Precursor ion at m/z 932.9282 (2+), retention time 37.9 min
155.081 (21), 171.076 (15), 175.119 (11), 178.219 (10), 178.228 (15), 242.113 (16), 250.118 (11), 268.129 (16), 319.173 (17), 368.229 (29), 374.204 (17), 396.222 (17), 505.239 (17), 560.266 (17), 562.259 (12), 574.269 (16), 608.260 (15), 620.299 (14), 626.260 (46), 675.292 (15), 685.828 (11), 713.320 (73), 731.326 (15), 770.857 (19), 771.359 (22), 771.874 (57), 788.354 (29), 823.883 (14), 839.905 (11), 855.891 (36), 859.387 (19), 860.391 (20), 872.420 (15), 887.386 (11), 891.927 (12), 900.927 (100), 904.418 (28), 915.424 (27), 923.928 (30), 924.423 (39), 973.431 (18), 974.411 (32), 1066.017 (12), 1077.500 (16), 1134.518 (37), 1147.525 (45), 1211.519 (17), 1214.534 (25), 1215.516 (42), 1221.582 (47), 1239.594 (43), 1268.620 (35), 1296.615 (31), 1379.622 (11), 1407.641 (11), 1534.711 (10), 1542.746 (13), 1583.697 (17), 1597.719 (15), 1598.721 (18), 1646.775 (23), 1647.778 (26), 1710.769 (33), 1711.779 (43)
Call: GPP(ox)GPM(ox)GPP(ox)GLAGP(ox)P(ox)GESGR (low, 55%); or GPP(ox)GP(ox)MGPP(ox)GLAGP(ox)P(ox)GESGR (very low, 15%)
Same sequence; the site is what is uncertain.
Matched peaks (top candidate):
* 155.081 = b2
* 171.076 = int(P(ox)G)
* 175.119 = y1
* 242.113 = int(AGP(ox))
* 250.118 = b3-H2O
* 268.129 = b3
* 319.173 = y3
* 505.239 = y5
* 562.259 = b7-CH4SO
* 620.299 = y13++
* 626.260 = b7
* 713.320 = y7-H2O
* 731.326 = y7
* 770.857 = y16++
* 771.359 = y16++ isotope
* 788.354 = y8
* 855.891 = y18++
* 859.387 = y9
* 860.391 = y9 isotope
* 872.420 = y19-CH4SO++
* 900.927 = prec-CH4SO++
* 904.418 = y19++
* 923.928 = prec-H2O++
* 924.423 = prec-NH3++
* 1077.500 = b12
* 1134.518 = b13
* 1221.582 = y13-H2O
* 1239.594 = y13
* 1296.615 = y14
* 1597.719 = y17
* 1598.721 = y17 isotope
* 1646.775 = y18-CH4SO
* 1647.778 = y18-CH4SO isotope
* 1710.769 = y18
* 1711.779 = y18 isotope

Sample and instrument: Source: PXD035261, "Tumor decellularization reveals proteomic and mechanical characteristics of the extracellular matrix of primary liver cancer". The sample was prepared from Homo sapiens. Digestion protease: trypsin. Which instrument and fragmentation? Orbitrap Fusion Lumos and HCD.